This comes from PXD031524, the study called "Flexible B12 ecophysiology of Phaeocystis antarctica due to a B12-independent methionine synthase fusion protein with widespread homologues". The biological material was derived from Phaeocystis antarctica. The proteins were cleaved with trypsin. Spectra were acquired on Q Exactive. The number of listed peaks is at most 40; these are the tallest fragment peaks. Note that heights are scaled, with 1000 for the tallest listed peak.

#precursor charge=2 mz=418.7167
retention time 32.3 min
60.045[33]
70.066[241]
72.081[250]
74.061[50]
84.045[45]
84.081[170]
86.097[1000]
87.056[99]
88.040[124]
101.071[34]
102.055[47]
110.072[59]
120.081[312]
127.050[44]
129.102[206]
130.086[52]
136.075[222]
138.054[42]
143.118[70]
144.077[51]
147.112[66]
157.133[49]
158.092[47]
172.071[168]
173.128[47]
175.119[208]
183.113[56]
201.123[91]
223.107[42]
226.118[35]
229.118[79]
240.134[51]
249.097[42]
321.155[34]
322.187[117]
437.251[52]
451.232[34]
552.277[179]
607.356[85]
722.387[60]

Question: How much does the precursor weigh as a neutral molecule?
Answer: Neutral mass = 2 × (m/z − 1.00728) = 835.419 Da.

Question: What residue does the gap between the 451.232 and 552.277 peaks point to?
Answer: A residue mass of 101.048, that of threonine (T), matches the observed gap of 101.045.

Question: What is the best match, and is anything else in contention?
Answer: {"NGITEFR": 0.99}

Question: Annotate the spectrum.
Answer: 175.119 is y1; 322.187 is y2; 451.232 is y3; 552.277 is y4; 722.387 is y6; 172.071 is b2; 158.092 is y1-NH3; 87.056 is a1; 144.077 is a2; 74.061 is imm T; 84.045 is imm E-H2O; 86.097 is imm L/I; 102.055 is imm E; 120.081 is imm F

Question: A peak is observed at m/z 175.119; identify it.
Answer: The signal at m/z 175.119 is annotated y1: the last residue (R), charge 1+.